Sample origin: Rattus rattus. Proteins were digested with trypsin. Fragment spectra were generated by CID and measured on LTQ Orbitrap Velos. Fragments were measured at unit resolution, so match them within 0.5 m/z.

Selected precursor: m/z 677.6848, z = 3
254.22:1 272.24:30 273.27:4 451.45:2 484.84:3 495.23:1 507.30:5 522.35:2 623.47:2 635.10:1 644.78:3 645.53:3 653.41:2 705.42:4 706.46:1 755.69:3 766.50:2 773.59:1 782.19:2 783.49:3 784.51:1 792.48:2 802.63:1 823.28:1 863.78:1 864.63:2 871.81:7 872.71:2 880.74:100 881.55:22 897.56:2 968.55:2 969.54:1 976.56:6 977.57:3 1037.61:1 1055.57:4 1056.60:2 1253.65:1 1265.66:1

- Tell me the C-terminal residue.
  Residue: arginine (R).

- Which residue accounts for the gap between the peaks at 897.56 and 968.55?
  Gap of 70.99 observed, consistent with residue mass 71.04 for alanine (A).

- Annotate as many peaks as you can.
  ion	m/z
y2	272.24
b6^2	484.84
b4	783.49
b4 13C	784.51
b13^2	880.74
b5	897.56
b6	968.55
b6 13C	969.54
y8	976.56
y8 13C	977.57
b7	1055.57
b7 13C	1056.60

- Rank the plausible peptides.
    [iTRAQ8plex]-SDYINASPIIEHDPR (secure)

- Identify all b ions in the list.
  b4, b5, b6, b7 and b13.

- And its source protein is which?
  Receptor-type tyrosine-protein phosphatase-like N (Ptprn, Q63259, Rattus norvegicus), residues 766 to 780.

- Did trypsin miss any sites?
  No site was missed.